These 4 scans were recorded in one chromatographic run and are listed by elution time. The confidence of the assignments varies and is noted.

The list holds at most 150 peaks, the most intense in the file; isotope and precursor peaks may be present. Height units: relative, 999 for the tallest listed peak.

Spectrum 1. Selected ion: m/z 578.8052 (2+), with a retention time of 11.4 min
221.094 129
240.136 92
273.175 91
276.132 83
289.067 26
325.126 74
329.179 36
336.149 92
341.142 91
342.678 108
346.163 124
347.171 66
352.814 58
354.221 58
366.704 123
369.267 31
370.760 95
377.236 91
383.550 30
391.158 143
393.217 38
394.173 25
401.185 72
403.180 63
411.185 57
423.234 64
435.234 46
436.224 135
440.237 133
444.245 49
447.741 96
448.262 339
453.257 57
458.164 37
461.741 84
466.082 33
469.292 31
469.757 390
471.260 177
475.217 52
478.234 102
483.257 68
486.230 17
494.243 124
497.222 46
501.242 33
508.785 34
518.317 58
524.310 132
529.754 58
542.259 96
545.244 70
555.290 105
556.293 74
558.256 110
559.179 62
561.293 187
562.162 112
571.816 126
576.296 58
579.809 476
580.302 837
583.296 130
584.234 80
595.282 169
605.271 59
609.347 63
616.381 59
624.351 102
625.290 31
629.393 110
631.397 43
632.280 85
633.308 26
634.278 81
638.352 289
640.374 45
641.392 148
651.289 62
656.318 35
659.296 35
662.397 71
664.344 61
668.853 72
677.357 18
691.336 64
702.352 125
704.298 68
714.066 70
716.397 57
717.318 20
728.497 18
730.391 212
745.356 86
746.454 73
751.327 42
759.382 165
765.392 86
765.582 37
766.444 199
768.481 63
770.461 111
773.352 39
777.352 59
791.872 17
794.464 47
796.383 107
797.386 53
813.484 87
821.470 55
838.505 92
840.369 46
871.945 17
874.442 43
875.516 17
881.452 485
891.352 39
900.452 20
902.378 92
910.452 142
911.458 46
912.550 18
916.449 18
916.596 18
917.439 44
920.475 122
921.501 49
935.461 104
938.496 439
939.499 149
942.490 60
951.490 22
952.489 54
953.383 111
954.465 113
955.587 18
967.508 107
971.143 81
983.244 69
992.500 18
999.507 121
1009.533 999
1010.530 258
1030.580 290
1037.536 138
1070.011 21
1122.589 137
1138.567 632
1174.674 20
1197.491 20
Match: FAGDKGYLTK(+57.02)
ID confidence: speculative
Also possible: FAGDK(+57.02)GYLTK, speculative
These differ only in where the modification sits.
Neutral mass: 1155.596 Da
Annotation for the first candidate:
- y9, 1009.533
- y8, 938.496
- y8++, 469.757
- y5, 638.352
- y9 M+1, 1010.530
- y6, 766.444
- y8 M+1, 939.499
- b4, 391.158
- y8-H2O, 920.475
- b6-H2O, 558.256
- b9-H2O, 935.461
- b3, 276.132
- b5-H2O, 501.242
- y9-NH3, 992.500

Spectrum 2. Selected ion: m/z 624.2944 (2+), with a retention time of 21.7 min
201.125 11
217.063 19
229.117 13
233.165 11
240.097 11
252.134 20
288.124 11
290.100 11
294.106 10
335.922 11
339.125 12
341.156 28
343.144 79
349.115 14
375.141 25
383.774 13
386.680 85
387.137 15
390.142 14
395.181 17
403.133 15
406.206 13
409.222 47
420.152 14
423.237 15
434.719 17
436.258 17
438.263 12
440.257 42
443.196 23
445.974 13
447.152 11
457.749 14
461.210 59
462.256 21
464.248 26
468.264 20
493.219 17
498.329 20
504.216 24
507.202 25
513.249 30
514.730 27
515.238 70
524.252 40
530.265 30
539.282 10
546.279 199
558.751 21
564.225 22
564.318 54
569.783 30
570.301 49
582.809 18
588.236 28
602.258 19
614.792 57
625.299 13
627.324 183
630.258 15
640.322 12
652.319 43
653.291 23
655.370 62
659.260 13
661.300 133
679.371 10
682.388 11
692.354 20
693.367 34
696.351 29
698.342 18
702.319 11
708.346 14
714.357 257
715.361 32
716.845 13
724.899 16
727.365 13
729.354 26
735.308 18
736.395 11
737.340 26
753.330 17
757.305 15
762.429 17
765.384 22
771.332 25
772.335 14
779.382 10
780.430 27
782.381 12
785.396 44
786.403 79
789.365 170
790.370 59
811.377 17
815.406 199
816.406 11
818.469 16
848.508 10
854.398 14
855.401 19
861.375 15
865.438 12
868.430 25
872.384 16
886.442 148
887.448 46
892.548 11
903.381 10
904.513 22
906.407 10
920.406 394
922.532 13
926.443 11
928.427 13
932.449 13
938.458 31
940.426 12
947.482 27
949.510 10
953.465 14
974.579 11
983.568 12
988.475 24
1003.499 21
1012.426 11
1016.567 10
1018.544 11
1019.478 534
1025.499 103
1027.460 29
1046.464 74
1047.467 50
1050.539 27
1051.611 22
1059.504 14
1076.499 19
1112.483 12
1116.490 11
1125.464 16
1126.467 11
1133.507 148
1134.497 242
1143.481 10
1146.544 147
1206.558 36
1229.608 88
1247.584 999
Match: LDVMQDHFSR
ID confidence: firm
Molecular formula: C53H82N16O17S
Calculated mass: 1246.5765 Da
Neutral mass: 1246.574 Da
Termini: one end was not made by the enzyme
Annotation:
- parent, 1247.584
- y8, 1019.478
- y7, 920.406
- y9, 1134.497
- y4, 546.279
- y6, 789.365
- y5, 661.300
- y6-NH3++, 386.680
- y6 M+1, 790.370
- y3, 409.222
- y9-H2O++, 558.751
- y6++, 395.181
- b2, 229.117
- y9-H2O, 1116.490
- b6, 702.319
- a2, 201.125
- y7-NH3, 903.381

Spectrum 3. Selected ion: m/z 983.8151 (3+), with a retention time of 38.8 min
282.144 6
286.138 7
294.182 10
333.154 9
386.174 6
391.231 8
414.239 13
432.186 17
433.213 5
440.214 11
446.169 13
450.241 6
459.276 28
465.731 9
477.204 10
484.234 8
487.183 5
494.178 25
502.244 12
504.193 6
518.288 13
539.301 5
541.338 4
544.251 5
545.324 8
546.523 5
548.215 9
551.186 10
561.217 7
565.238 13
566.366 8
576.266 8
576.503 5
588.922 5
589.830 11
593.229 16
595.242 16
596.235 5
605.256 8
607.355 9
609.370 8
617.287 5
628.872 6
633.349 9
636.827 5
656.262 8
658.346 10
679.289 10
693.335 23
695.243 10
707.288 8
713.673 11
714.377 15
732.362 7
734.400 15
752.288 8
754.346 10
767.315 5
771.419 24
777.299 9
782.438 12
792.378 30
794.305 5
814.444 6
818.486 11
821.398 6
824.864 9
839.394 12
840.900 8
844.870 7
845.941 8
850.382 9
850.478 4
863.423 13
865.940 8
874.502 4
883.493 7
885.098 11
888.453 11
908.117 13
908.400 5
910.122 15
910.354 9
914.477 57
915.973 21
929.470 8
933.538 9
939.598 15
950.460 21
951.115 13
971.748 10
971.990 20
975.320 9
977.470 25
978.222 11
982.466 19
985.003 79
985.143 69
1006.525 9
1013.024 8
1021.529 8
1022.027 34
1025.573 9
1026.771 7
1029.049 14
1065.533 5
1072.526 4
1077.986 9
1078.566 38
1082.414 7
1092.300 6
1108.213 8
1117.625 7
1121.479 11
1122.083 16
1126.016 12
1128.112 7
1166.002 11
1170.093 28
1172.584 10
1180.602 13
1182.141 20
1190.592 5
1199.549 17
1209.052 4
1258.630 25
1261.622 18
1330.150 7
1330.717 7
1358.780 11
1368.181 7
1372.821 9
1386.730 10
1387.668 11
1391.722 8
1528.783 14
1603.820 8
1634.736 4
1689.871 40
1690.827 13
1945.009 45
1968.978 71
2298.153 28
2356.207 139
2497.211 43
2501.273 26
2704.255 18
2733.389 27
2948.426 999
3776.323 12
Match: VDAFC(+57.02)GGSIVN(+0.98)EKWIVTAAHC(+57.02)VETGVK as its M+1 isotope
ID confidence: tentative
Neutral mass: 2948.423 Da (M+1 peak)
Annotation:
- parent, 2948.426
- y22, 2356.207
- y16++, 914.477
- y18++ M+1, 1022.027
- y7, 792.378
- y22-NH3++, 1170.093
- parent-H2O+++, 977.470
- y23++, 1258.630
- y26+++, 950.460
- y17++, 971.990
- b22-H2O++, 1199.549
- b5, 593.229
- b15++, 839.394
- b11, 1121.479
- y11, 1172.584
- a7, 679.289
- y18++, 1021.529
- y18-NH3++, 1013.024
- b7, 707.288
- y8, 929.470
- b3, 286.138
- b8, 794.305
- b4, 433.213

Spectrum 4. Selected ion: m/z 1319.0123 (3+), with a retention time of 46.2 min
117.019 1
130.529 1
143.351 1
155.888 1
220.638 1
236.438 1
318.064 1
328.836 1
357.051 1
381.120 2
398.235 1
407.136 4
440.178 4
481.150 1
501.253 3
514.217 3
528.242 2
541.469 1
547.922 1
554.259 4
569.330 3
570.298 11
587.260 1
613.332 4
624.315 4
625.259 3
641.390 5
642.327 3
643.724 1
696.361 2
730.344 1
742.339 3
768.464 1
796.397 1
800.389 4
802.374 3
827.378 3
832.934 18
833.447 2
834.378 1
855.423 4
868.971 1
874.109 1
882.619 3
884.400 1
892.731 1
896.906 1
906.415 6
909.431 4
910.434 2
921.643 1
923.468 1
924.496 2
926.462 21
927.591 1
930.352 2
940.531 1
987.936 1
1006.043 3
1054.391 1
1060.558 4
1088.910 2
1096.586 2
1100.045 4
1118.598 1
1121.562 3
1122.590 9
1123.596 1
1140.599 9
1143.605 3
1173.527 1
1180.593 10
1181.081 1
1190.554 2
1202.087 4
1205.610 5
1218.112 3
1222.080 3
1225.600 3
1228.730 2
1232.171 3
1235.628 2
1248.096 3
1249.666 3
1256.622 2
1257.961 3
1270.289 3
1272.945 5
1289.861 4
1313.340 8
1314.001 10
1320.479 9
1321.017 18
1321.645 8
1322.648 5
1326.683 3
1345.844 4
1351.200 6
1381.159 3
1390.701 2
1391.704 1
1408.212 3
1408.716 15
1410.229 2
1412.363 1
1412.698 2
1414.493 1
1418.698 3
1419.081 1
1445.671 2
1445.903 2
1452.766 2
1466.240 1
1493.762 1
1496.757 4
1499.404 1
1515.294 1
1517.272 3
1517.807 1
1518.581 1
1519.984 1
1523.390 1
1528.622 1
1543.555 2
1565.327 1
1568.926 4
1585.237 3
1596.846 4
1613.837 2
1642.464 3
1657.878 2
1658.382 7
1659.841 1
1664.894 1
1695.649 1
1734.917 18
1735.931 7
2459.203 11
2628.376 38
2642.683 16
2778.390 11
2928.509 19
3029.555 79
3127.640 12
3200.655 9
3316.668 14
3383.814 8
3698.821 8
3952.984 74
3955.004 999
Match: AIAANEADAVTLDAGLVYDAYLAPNNLKPVVAEFYGSK as its M+1 isotope
ID confidence: speculative
Also possible: AIAANEADAVTLDAGLVYDAYLAPNN(+0.98)LKPVVAEFYGSK, speculative; AIAANEADAVTLDAGLVYDAYLAPN(+0.98)NLKPVVAEFYGSK, speculative
Neutral mass: 3954.015 Da (M+1 peak)
Annotation for the first candidate:
- y24, 2628.376
- b10, 926.462
- y29, 3127.640
- b6, 570.298
- b12, 1140.599
- b12-H2O, 1122.590
- y35, 3698.821
- b16, 1496.757
- b10-NH3, 909.431
- b9, 827.378
- y10, 1096.586
- b10-NH3 M+1, 910.434
- y6, 730.344
- b12-H2O M+1, 1123.596

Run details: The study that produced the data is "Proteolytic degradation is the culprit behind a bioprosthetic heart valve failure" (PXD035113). This sample is of Homo sapiens origin. Leaflet tissue homogenised in T-PER with protease inhibitors, acetone precipitation, urea, DTT/iodoacetamide, trypsin digestion, C18 ZipTip desalting; nanoUHPLC C18 (Bruker Fifteen column), timsTOF Pro DDA-PASEF, positive mode. Proteins were subjected to digestion with trypsin.